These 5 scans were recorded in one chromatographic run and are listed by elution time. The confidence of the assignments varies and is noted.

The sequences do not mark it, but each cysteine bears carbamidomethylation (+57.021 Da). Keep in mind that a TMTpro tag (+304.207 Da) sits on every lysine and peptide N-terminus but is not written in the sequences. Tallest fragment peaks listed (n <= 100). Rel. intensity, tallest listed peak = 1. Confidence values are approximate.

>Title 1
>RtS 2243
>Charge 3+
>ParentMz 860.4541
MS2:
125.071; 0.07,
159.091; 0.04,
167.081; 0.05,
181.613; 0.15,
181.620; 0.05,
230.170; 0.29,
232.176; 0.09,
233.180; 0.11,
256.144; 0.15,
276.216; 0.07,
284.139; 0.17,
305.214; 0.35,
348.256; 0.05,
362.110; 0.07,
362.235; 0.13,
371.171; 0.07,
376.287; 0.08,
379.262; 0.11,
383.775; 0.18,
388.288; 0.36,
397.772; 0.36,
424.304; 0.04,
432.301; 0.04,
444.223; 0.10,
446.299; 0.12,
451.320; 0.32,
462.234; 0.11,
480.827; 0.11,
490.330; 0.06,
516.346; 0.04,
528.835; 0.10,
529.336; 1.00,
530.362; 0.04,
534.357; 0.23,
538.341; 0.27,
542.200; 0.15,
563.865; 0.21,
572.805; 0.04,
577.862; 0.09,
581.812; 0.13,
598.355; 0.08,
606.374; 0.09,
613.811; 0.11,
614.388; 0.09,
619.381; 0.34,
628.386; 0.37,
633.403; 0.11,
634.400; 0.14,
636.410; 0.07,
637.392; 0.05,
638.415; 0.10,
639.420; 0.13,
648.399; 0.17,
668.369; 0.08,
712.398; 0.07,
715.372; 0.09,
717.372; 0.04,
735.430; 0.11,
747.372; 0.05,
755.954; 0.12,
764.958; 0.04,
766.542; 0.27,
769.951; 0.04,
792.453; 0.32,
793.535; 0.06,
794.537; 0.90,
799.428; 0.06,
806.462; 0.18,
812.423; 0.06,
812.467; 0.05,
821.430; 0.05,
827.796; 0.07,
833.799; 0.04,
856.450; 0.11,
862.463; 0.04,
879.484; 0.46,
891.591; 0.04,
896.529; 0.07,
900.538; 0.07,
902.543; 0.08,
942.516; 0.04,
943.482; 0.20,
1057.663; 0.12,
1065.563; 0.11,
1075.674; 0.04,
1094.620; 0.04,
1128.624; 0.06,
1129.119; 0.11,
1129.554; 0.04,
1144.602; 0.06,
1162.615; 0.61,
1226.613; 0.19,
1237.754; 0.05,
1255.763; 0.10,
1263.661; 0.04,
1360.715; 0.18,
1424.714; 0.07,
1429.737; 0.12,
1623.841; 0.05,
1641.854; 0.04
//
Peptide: GKPPS[Phospho]PTPWSGSNM[Oxidation]K
P(correct): 95%
Not ruled out: none in contention
Formula: C93[13C]21H183N22[15N]6O34PS
Cleavages seen: 12 of 14
From protein: Centrosomal protein CCDC61 (CCDC61, Q9Y6R9)
Protein positions: 443-457
Organism: Homo sapiens
Neutral mass: 2578.340 Da
Explained peaks: 159.091 immonium W, 305.214 cleaved tag, 362.110 int. PPS[Phospho], 362.235 b1, 371.171 int. PWS, 397.772 b2²⁺, 446.299 b3²⁺, 451.320 y1, 529.336 b5-H3PO4²⁺, 534.357 y2-CH4SO, 577.862 b6-H3PO4²⁺, 581.812 y8-CH4SO²⁺, 598.355 y2, 613.811 y8²⁺, 628.386 b7-H3PO4²⁺, 648.399 y3-CH4SO, 668.369 b7-H2O²⁺, 712.398 y3, 735.430 y4-CH4SO, 747.372 y11-H3PO4²⁺, 766.542 a2, 769.951 b9-H3PO4²⁺, 792.453 y5-CH4SO, 794.537 b2, 799.428 y4, 827.796 precursor-H3PO4³⁺, 856.450 y5, 862.463 b10²⁺, 879.484 y6-CH4SO, 891.591 b3, 942.516 b13-H3PO4²⁺, 943.482 y6, 1057.663 b5-H3PO4, 1065.563 y7-CH4SO, 1129.554 y7, 1162.615 y8-CH4SO, 1226.613 y8, 1255.763 b7-H3PO4, 1263.661 y9-CH4SO, 1360.715 y10-CH4SO, 1424.714 y10

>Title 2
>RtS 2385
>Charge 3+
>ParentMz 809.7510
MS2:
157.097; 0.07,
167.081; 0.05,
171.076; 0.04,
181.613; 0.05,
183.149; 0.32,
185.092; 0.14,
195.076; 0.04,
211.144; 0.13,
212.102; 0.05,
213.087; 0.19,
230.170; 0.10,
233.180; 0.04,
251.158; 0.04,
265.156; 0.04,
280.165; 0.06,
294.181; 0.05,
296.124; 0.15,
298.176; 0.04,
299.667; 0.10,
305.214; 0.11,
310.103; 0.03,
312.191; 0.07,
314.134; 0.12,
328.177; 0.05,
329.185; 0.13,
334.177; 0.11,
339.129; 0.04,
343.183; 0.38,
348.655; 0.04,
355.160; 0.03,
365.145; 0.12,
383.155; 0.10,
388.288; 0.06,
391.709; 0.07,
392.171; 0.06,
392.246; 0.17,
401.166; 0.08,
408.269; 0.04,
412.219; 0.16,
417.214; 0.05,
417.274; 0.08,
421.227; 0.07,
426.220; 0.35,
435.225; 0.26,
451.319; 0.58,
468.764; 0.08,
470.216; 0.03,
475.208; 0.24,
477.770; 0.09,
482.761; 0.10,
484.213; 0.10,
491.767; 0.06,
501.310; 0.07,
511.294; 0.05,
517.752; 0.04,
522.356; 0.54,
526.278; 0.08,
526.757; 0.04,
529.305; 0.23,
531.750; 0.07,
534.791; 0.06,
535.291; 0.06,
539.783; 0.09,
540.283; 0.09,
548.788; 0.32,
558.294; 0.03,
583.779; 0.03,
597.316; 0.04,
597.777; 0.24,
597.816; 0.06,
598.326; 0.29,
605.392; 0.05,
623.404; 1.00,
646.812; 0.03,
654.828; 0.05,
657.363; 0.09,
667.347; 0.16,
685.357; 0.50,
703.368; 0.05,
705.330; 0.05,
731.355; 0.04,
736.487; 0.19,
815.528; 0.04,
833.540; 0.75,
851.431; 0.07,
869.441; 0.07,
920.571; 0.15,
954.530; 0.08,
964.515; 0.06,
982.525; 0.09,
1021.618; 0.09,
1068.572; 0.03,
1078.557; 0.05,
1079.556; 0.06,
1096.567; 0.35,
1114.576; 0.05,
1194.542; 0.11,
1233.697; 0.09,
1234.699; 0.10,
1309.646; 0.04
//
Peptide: SHS[Phospho]SPSLNPDTSPITAK
P(correct): 85%
Not ruled out: SHSS[Phospho]PSLNPDTSPITAK (10%)
Too few site-determining ions to place the modification firmly.
Formula: C89[13C]14H170N23[15N]4O37P
Cleavages seen: 13 of 16
From protein: PH and SEC7 domain-containing protein 3 (PSD3, Q9NYI0)
Protein positions: 1009-1025
Organism: Homo sapiens
Neutral mass: 2426.231 Da
Explained peaks, assuming the first: 157.097 int. SP-CO, 167.081 int. SP-H2O, 183.149 int. PI-CO, 185.092 int. SP, 211.144 int. PI, 212.102 int. NP, 213.087 int. PD, 265.156 b2²⁺, 280.165 int. PSL-H2O, 294.181 int. PIT-H2O, 296.124 int. PDT-H2O, 298.176 int. PSL, 299.667 b3-H3PO4²⁺, 305.214 cleaved tag, 312.191 int. PIT, 314.134 int. PDT, 343.183 b4-H3PO4²⁺, 348.655 b3²⁺, 391.709 b5-H3PO4²⁺, 392.171 b4²⁺, 392.246 b1, 401.166 int. PDTS, 408.269 y5-H2O²⁺, 412.219 int. PSLN, 417.274 y5²⁺, 435.225 b6-H3PO4²⁺, 451.319 y1, 475.208 b6-H2O²⁺, 484.213 b6²⁺, 491.767 b7-H3PO4²⁺, 501.310 a2, 511.294 b2-H2O, 522.356 y2, 529.305 b2, 531.750 b7-H2O²⁺, 548.788 b8-H3PO4²⁺, 597.316 b9-H3PO4²⁺, 597.777 b8²⁺, 597.816 b9-H3PO4²⁺+i, 598.326 b3-H3PO4, 605.392 y3-H2O, 623.404 y3, 654.828 b10-H3PO4²⁺, 685.357 b4-H3PO4, 736.487 y4, 815.528 y5-H2O, 833.540 y5, 869.441 b6-H3PO4, 920.571 y6, 982.525 b7-H3PO4, 1021.618 y7, 1096.567 b8-H3PO4, 1194.542 b8, 1233.697 y9, 1234.699 y9+i

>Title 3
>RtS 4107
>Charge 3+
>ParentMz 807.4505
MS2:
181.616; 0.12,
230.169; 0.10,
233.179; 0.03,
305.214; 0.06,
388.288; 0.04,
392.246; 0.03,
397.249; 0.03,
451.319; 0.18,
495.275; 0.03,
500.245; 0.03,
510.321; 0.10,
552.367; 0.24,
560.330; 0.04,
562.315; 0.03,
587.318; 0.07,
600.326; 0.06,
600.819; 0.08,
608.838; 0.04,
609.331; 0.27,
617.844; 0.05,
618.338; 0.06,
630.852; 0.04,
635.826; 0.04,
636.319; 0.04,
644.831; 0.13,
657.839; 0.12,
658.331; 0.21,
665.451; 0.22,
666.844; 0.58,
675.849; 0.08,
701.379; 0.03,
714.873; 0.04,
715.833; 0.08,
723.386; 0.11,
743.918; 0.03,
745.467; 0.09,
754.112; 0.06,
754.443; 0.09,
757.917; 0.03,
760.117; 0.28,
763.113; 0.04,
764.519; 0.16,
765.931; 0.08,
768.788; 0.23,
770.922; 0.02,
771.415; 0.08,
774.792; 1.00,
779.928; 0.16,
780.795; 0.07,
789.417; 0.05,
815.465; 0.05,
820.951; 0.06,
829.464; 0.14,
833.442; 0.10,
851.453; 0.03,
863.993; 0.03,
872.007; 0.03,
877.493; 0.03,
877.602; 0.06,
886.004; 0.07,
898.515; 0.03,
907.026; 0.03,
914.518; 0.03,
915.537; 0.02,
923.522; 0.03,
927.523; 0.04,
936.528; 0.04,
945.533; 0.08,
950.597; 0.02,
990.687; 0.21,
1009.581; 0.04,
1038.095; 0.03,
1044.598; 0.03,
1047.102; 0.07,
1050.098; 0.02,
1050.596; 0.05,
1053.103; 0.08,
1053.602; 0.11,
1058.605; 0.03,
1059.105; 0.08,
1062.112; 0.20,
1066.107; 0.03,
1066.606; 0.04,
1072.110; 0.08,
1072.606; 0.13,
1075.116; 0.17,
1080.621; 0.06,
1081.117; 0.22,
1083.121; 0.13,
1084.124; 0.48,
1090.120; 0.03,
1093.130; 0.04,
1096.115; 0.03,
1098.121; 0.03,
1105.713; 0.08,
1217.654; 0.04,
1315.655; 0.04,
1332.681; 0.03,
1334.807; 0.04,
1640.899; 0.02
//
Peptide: STS[Phospho]RDRLDDIIVLTK
P(correct): 65%
Not ruled out: ST[Phospho]SRDRLDDIIVLTK (25%)
Too few site-determining ions to place the modification firmly.
From protein: LysM and putative peptidoglycan-binding domain-containing protein 3 (LYSMD3, Q7Z3D4)
Protein positions: 53-67
Organism: Homo sapiens
Neutral mass: 2419.330 Da
Explained peaks, assuming the first: 305.214 cleaved tag, 392.246 b1, 451.319 y1, 495.275 b6-H3PO4²⁺, 500.245 int. DRLD, 552.367 y2, 562.315 b3-H3PO4, 609.331 b8-H3PO4²⁺, 665.451 y3, 666.844 b9-H3PO4²⁺, 715.833 b9²⁺, 723.386 b10-H3PO4²⁺, 745.467 y10²⁺, 764.519 y4, 774.792 precursor-H3PO4³⁺, 779.928 b11-H3PO4²⁺, 829.464 b12-H3PO4²⁺, 833.442 b5-H3PO4, 877.602 y5, 886.004 b13-H3PO4²⁺, 915.537 y13-H3PO4²⁺, 936.528 b14-H3PO4²⁺, 990.687 y6, 1105.713 y7, 1217.654 b8-H3PO4, 1332.681 b9-H3PO4

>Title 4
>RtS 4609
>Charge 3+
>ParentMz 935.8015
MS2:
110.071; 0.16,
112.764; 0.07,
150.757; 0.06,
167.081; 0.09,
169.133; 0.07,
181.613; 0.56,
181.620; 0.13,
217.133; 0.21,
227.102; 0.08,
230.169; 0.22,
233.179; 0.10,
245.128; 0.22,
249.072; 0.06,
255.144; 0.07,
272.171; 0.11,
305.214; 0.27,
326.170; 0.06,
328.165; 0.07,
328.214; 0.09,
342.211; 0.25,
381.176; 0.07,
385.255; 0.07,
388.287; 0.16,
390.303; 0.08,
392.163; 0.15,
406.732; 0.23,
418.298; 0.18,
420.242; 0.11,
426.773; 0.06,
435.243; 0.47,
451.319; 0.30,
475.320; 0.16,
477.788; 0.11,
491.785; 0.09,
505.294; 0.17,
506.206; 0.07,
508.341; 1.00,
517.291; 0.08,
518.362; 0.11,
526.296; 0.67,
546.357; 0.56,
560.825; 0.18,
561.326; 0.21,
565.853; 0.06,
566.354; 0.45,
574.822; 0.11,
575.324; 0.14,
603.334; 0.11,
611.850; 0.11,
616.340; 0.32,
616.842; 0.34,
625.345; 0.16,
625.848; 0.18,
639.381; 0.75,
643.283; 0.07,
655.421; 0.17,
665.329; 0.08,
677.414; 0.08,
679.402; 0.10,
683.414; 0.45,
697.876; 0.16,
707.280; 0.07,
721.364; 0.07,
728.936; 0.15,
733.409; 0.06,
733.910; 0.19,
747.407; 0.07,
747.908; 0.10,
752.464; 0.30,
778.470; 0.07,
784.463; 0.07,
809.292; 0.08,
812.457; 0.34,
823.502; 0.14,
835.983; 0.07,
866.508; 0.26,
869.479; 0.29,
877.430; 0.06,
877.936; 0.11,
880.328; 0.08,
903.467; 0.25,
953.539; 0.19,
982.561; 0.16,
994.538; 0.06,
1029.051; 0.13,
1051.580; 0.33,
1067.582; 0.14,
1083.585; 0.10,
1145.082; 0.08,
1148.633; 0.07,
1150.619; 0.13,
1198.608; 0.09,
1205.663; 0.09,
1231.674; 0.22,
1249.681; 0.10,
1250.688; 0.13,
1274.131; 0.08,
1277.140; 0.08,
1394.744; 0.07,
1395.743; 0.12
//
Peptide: LGAHEGLS[Phospho]PTPFM[Oxidation]NSNLMGK
P(correct): 99%
Not ruled out: none in contention
Formula: C107[13C]14H196N27[15N]4O38PS2
Cleavages seen: 14 of 19
From protein: Transcription factor 12 (TCF12, Q99081)
Protein positions: 91-110
Organism: Homo sapiens
Neutral mass: 2804.383 Da
Explained peaks: 110.071 immonium H, 217.133 int. PF-CO, 245.128 int. PF, 305.214 cleaved tag, 342.211 b4²⁺, 390.303 a1, 392.163 int. PFM[Oxidation], 406.732 b5²⁺, 418.298 b1, 435.243 b6²⁺, 451.319 y1, 475.320 b2, 491.785 b7²⁺, 506.206 int. PFM[Oxidation]N, 508.341 y2, 518.362 a3, 526.296 b8-H3PO4²⁺, 546.357 b3, 574.822 b9-H3PO4²⁺, 575.324 b9-H3PO4²⁺+i, 625.345 b10-H3PO4²⁺, 625.848 b10-H3PO4²⁺+i, 639.381 y3, 655.421 a4, 665.329 b10-H2O²⁺, 683.414 b4, 707.280 int. PFM[Oxidation]NSN, 721.364 y10-NH3²⁺, 747.407 b12-H3PO4²⁺, 747.908 b12-H3PO4²⁺+i, 752.464 y4, 784.463 a5, 812.457 b5, 866.508 y5, 869.479 b6, 953.539 y6, 982.561 b7, 1051.580 b8-H3PO4, 1067.582 y7, 1148.633 b9-H3PO4, 1150.619 y8-CH4SO, 1249.681 b10-H3PO4, 1250.688 b10-H3PO4+i, 1394.744 y10-CH4SO, 1395.743 y10-CH4SO+i

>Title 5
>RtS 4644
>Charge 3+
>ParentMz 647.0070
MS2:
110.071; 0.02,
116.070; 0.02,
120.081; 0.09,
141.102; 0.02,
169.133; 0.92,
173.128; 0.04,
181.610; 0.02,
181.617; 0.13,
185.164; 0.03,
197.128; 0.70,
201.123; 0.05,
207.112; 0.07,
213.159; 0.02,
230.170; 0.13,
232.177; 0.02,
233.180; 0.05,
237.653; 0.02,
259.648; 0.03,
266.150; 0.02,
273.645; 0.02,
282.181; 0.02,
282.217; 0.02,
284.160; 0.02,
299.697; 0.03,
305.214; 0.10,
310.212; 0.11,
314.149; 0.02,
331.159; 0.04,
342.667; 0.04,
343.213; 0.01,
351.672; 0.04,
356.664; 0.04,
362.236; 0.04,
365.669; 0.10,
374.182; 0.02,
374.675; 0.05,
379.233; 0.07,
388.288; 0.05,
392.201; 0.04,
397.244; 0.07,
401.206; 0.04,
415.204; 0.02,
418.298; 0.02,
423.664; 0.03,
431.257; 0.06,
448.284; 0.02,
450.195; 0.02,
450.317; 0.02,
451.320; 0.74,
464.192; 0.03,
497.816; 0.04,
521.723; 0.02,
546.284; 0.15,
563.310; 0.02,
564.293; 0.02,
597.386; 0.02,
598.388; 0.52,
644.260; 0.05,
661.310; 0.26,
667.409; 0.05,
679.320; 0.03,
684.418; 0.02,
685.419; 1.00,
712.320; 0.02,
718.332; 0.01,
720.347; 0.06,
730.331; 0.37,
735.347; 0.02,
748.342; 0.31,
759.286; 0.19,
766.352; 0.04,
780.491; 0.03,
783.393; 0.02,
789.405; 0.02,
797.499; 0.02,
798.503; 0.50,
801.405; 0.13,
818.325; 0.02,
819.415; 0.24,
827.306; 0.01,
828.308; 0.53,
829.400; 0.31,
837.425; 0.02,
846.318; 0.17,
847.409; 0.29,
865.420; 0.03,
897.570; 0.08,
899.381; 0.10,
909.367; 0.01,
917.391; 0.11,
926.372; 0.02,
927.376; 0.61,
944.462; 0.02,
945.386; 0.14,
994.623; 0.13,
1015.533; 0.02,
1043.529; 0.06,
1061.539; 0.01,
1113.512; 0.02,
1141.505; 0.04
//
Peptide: GS[Phospho]DDSVPVISFK
P(correct): 99%
Not ruled out: none in contention
Formula: C71[13C]14H138N15[15N]4O29P
Cleavages seen: 10 of 11
From protein: Ribosomal protein S6 kinase delta-1 (RPS6KC1, Q96S38)
Protein positions: 663-674
Organism: Homo sapiens
Neutral mass: 1937.999 Da
Explained peaks: 120.081 immonium F, 169.133 int. VP-CO, 173.128 int. IS-CO, 185.164 int. VI-CO, 197.128 int. VP, 201.123 int. IS, 213.159 int. VI, 266.150 int. SVP-H2O, 284.160 int. SVP, 299.697 y2²⁺, 305.214 cleaved tag, 310.212 int. PVI, 343.213 y3²⁺, 362.236 b1, 397.244 int. PVIS, 431.257 b2-H3PO4, 451.320 y1, 497.816 y6²⁺, 546.284 b3-H3PO4, 598.388 y2, 644.260 b3, 661.310 b4-H3PO4, 667.409 y3-H2O, 685.419 y3, 748.342 b5-H3PO4, 759.286 b4, 780.491 y4-H2O, 798.503 y4, 818.325 a5, 828.308 b5-H2O, 846.318 b5, 847.409 b6-H3PO4, 897.570 y5, 917.391 a6, 927.376 b6-H2O, 944.462 b7-H3PO4, 945.386 b6, 994.623 y6, 1043.529 b8-H3PO4, 1113.512 a8, 1141.505 b8

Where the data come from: Organism(s): Homo sapiens. Peptides were generated by digestion with trypsin. Fragmentation: HCD; instrument: Orbitrap Eclipse.